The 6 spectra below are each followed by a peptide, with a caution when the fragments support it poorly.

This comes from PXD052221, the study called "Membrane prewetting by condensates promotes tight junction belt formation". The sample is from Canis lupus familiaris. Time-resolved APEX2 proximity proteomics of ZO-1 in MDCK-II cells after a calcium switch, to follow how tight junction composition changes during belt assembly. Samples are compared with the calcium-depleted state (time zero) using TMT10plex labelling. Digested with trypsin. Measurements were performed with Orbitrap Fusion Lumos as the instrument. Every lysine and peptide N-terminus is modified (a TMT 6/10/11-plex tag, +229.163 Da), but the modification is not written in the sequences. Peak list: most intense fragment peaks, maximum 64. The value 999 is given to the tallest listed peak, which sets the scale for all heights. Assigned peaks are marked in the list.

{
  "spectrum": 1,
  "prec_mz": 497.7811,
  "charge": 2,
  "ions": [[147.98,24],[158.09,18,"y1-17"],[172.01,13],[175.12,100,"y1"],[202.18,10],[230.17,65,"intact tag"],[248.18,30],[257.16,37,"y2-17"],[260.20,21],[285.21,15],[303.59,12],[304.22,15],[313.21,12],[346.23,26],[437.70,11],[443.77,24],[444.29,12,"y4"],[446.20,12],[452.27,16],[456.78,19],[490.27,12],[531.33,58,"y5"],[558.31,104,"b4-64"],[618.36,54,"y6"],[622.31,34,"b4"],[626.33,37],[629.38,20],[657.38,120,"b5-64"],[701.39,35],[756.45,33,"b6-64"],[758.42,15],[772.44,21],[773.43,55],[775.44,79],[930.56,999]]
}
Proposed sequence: M(ox)SSAVVR (fairly high)
PTMs: oxidation on M1
Precursor mass error: -0.4 ppm

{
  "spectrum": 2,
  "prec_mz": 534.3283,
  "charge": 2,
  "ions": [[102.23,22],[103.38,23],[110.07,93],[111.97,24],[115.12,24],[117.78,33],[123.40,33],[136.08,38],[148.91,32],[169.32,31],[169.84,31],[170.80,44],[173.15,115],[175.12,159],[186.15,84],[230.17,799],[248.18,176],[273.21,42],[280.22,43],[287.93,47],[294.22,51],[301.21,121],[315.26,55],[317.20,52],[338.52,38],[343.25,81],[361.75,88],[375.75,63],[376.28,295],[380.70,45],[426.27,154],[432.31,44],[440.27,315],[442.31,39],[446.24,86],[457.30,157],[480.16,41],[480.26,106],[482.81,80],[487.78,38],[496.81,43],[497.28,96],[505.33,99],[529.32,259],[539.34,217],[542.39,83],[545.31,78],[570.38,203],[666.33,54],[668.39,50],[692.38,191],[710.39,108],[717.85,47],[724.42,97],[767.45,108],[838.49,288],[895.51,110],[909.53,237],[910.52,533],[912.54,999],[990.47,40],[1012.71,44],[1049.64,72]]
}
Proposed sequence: unidentified

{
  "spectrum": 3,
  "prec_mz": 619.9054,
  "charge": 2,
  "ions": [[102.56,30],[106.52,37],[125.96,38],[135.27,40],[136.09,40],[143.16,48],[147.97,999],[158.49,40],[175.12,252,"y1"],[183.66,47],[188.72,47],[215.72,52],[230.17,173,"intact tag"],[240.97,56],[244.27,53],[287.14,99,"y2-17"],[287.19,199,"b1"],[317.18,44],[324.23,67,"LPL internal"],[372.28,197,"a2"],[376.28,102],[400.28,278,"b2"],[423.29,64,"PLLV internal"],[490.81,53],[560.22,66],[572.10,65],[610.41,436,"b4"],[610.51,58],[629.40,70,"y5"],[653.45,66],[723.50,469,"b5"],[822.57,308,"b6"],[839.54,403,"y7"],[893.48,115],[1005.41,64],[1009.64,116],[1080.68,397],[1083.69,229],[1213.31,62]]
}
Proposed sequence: GLPLLVIER (fairly high)
PTMs: only the fixed ones
Precursor mass error: +0.1 ppm

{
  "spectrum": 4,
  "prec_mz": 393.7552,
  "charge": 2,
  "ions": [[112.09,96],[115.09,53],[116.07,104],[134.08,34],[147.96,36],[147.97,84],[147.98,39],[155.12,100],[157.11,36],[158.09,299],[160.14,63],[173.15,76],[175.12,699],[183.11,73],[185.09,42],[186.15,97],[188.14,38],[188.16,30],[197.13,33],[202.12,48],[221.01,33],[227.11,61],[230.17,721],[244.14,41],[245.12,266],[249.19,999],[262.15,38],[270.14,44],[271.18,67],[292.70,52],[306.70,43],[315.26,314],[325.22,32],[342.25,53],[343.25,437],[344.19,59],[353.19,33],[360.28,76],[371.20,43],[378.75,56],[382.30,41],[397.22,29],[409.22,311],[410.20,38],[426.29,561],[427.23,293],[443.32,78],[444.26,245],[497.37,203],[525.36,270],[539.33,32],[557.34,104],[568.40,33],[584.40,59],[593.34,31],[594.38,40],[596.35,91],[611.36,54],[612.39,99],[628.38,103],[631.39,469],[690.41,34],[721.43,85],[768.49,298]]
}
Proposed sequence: none found

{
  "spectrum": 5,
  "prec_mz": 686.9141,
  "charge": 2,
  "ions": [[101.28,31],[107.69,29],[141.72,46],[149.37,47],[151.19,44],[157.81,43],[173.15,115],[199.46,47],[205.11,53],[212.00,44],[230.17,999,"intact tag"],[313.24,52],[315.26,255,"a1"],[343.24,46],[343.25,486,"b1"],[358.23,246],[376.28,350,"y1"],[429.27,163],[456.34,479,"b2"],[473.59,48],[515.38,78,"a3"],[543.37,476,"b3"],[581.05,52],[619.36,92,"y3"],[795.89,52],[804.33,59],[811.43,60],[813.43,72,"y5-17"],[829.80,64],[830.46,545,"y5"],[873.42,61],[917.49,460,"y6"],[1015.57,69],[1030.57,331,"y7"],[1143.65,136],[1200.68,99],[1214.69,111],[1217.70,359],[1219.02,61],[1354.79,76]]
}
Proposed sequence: LLSPNNEK (medium)

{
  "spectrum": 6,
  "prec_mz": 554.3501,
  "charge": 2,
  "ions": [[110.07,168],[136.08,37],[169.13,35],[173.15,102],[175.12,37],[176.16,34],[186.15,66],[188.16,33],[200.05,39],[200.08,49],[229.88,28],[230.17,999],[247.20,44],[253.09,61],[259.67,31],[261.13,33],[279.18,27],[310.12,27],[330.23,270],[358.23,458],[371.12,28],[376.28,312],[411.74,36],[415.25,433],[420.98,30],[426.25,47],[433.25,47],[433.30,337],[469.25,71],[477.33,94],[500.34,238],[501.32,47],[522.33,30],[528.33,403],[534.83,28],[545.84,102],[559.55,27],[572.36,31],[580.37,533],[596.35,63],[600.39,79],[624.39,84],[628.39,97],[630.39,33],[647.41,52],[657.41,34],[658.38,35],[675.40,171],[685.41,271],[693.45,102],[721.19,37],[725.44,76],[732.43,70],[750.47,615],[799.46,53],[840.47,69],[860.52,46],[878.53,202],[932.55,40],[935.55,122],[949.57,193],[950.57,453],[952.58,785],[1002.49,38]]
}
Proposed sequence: no peptide assigned